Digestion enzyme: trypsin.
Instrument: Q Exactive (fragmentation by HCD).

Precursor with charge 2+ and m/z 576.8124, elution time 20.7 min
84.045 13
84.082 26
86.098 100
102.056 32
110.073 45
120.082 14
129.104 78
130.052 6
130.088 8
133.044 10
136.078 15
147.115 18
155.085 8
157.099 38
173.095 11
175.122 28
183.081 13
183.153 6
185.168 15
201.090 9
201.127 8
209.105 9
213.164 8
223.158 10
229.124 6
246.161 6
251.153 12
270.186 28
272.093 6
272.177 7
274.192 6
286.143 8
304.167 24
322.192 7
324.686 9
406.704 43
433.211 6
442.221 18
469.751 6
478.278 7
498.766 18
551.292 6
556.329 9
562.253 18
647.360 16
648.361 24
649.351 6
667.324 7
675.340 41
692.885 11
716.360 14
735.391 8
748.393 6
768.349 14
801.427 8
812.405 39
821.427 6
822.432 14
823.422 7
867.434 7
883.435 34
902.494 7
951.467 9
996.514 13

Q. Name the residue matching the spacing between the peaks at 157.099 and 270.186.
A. Delta = 113.087; match: leucine or isoleucine (L/I) (residue mass 113.084).

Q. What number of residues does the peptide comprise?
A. It contains 10 residues.

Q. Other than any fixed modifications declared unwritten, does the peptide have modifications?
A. No, there is none to report.

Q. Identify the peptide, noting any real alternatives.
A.
* GVLAHLEEER [0.99]

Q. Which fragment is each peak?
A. 86.098 imm. L/I; 129.104 a2; 110.073 imm. H; 406.704 y6++; 675.340 y5; 812.405 y6; 157.099 b2; 883.435 y7; 102.056 imm. E; 270.186 b3; 175.122 y1; 304.167 y2; 498.766 y8++; 562.253 y4; 442.221 y7++; 185.168 int. VL-CO; 996.514 y8; 84.045 imm. E-H2O; 251.153 int. HL; 223.158 int. HL-CO; 209.105 int. AH; 213.164 int. VL; 322.192 int. LAH; 478.278 b5; 433.211 y3

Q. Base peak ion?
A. The peak at m/z 86.098 is imm. L/I: the immonium ion of leucine or isoleucine.

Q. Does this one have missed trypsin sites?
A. Count: 0.

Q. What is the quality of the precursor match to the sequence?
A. Expected m/z 576.8040; deviation +14.5 ppm.